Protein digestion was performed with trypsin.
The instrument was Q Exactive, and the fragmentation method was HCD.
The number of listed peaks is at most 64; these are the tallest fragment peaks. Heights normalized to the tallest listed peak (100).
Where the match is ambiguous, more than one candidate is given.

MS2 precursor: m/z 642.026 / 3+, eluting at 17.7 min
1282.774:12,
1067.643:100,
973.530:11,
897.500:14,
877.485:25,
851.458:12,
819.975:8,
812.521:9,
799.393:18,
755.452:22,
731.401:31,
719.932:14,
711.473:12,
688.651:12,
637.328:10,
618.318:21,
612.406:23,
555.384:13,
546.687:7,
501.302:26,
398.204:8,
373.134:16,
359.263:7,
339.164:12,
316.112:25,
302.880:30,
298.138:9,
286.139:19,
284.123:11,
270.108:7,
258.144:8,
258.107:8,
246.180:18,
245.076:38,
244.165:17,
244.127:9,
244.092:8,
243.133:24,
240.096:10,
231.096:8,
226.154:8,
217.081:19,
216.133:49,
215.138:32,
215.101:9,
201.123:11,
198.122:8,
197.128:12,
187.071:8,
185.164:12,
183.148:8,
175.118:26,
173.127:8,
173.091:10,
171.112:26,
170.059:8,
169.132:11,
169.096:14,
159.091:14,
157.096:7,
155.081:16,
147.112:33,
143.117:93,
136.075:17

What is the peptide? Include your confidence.
1. AVN[Deamidated]EAGVSKPSATVGPVIVK | 0.99

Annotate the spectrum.
y11+ 1067.64, a2+ 143.12, y1+ 147.11, b2+ 171.11, int. N[Deamidated]EA 316.11, y18++ 877.49, y6+ 612.41, y16++ 755.45, b3+ 286.14, y2+ 246.18, int. N[Deamidated]EAG 373.13, y15++ 719.93, y5+ 555.38, y13+ 1282.77, y7+ 711.47, int. EAG-H2O 240.10, y8+ 812.52, int. GVS 244.13, y17++ 819.98, a3+ 258.14, int. EAG 258.11, y3+ 359.26

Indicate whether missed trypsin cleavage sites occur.
None present.

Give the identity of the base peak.
The ion y11+ gives the peak at m/z 1067.643; it corresponds to the last 11 residues (PSATVGPVIVK), charge 1+.

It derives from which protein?
Titin (Ttn, A2ASS6), residues 17882 to 17901.

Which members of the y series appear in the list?
y1, y2, y3, y5, y6, y7, y8, y11, y13, y15, y16, y17 and y18.